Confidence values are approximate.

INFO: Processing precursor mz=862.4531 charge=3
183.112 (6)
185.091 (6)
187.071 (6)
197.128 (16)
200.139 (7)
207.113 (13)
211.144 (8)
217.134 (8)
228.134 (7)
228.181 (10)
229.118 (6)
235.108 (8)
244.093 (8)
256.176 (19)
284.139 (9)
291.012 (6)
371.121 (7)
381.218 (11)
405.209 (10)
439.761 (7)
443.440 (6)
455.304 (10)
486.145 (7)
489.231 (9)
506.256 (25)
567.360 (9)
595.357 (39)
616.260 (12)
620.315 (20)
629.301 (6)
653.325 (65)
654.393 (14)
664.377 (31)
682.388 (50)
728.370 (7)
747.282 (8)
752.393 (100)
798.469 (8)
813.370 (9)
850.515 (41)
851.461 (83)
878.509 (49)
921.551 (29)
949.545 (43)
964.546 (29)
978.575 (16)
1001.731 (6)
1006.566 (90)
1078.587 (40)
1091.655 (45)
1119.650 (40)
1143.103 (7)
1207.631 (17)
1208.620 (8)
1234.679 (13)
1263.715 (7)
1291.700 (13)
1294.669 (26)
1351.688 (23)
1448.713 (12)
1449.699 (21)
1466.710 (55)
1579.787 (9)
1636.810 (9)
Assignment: RVPLESPVAGLN[Deamidated]GSENLVVFTTER, probability 0.99
Modifications: deamidation on N12
Calculated mass: 2584.3497 Da
Cleavages seen: 17 of 23
Protein match: Aspartokinase/homoserine dehydrogenase (CT2030, Q8KAX1)
Organism: Chlorobaculum tepidum
Residues whose order the peaks leave open: R1-V2, P3-E5, P7-V8, T22-R24
Fragment ions: 405.21 is y3, 506.26 is y4, 653.33 is y5, 752.39 is y6, 851.46 is y7, 964.55 is y8, 1078.59 is y9, 1207.63 is y10, 1294.67 is y11, 1351.69 is y12, 1466.71 is y13, 1579.79 is y14, 1636.81 is y15, 256.18 is b2, 595.36 is b5, 682.39 is b6, 878.51 is b8, 439.76 is b8²⁺, 949.55 is b9, 1006.57 is b10, 1119.65 is b11, 1234.68 is b12, 1291.70 is b13, 489.23 is y4-NH3, 1448.71 is y13-H2O, 664.38 is b6-H2O, 381.22 is b7-H2O²⁺, 228.18 is a2, 567.36 is a5, 654.39 is a6, 850.52 is a8, 921.55 is a9, 978.58 is a10, 1091.66 is a11, 185.09 is SP internal, 197.13 is VP internal, 200.14 is NL-CO internal, 211.14 is PL internal, 228.13 is NL internal, 229.12 is LN[Deamidated] internal, 244.09 is EN internal

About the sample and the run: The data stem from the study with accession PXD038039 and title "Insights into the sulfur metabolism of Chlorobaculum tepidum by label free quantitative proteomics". Taxonomy: Chlorobaculum tepidum TLS. Experimental condition: material: whole cell lysate; time: 20 hours post incubation. The digestion used trypsin. The fragments were produced by HCD.